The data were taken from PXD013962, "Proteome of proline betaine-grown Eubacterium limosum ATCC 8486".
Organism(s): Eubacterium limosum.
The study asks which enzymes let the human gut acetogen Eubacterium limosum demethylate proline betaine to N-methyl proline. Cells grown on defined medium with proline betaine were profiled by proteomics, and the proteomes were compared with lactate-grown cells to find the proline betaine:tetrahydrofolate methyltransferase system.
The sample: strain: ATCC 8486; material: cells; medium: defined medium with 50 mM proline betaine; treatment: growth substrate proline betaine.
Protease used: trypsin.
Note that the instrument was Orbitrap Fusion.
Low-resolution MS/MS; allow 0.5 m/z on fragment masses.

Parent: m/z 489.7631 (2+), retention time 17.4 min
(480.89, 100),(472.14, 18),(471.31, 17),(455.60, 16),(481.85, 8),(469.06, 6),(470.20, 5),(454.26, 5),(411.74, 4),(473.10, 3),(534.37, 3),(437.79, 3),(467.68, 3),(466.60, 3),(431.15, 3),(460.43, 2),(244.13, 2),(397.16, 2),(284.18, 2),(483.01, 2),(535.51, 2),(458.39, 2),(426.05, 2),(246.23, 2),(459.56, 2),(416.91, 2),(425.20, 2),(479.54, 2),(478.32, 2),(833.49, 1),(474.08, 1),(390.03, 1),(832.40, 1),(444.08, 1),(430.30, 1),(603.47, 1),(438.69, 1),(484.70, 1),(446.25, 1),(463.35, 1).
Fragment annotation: precursor-H2O²⁺ at 480.89; y4 at 534.37; y3 at 397.16; y2 at 284.18
Best hit: EAMIHIHK (confidence 0.99)
Mods: none
Monoisotopic mass: 977.5117 Da
Backbone bonds with an ion: 3 of 7
Residues the ladder does not order: E1-I4, H7-K8